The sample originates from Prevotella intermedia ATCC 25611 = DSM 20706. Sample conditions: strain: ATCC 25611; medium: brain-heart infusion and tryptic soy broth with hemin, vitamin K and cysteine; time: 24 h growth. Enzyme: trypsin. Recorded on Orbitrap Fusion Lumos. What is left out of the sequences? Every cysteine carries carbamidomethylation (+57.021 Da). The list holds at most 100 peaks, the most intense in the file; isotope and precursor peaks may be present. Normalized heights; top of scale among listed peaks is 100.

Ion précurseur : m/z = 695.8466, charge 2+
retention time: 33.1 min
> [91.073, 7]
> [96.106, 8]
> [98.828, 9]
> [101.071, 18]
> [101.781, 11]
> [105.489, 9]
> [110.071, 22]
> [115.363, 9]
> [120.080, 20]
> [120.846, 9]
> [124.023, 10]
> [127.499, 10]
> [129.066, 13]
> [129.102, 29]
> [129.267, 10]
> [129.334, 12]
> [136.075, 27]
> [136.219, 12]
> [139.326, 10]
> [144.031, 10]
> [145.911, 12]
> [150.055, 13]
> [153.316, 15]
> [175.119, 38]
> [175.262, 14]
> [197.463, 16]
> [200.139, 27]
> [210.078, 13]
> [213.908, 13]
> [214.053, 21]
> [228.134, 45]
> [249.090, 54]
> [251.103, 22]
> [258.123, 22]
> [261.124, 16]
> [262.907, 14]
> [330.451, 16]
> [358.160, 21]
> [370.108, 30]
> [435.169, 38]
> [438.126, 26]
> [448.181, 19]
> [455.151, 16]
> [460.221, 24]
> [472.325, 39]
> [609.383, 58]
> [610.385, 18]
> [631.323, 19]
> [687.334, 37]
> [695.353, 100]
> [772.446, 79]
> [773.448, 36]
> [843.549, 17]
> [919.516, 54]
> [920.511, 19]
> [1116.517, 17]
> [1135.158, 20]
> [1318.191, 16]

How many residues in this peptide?
The peptide has 12 residues.

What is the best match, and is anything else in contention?
GADNNFYHAIIR [secure]

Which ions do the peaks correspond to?
101.071 a(2), 110.071 immonium H, 120.080 immonium F, 129.066 b(2), 136.075 immonium Y, 175.119 y(1), 455.151 b(5)-NH3, 472.325 y(4), 609.383 y(5), 610.385 y(5) isotope, 687.334 parent-NH3(2+), 772.446 y(6), 773.448 y(6) isotope, 919.516 y(7), 920.511 y(7) isotope

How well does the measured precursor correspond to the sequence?
A theoretical m/z of 695.8468 puts the error at -0.2 ppm.

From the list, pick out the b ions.
b2.

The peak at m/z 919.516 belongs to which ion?
The ion at m/z 919.516 is y(7), corresponding to the last 7 residues (FYHAIIR), charge 1+.